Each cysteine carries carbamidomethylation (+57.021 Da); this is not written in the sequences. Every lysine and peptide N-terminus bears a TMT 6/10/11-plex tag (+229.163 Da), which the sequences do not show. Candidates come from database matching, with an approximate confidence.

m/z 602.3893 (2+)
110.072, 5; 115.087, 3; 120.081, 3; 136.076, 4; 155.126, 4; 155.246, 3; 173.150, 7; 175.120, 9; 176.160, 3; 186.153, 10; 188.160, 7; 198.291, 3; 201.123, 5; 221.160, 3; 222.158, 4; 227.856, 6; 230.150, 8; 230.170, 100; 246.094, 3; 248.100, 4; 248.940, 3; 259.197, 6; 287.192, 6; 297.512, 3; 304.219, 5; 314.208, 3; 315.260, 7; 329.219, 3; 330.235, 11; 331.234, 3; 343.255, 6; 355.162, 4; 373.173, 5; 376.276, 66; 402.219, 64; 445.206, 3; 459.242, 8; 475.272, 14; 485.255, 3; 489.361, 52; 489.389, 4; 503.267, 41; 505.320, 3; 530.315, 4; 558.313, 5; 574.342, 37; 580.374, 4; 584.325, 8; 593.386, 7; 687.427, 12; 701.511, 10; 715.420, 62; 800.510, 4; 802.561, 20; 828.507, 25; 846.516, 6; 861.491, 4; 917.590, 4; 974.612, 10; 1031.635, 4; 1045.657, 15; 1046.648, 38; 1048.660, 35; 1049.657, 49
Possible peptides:
1. GDTVILK, 0.90
Calculated mass: 1202.7640 Da
Precursor mass error: +0.0 ppm
Bonds covered: 5 of 6
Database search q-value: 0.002
Observed mass: 1202.764 Da
Order taken from the database: V4-I5
Identified fragments: 376.28 y1+, 489.36 y2+, 701.51 y4+, 802.56 y5+, 917.59 y6+, 287.19 b1+, 402.22 b2+, 503.27 b3+, 715.42 b5+, 828.51 b6+, 485.26 b3-H2O+, 584.33 b4-H2O+, 259.20 a1+, 475.27 a3+, 687.43 a5+, 800.51 a6+, 593.39 precursor-H2O++, 201.12 int TV, 314.21 int TVI, 230.17 whole tag

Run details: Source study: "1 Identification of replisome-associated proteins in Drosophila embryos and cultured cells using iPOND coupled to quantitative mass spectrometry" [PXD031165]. organism=Drosophila melanogaster. Sample conditions: extract: iPOND streptavidin pull-down of EdU-labelled nascent chromatin; multiplexed conditions: EdU pulse and thymidine chase replicates. Protease for the digest: trypsin. Fragmentation used: HCD.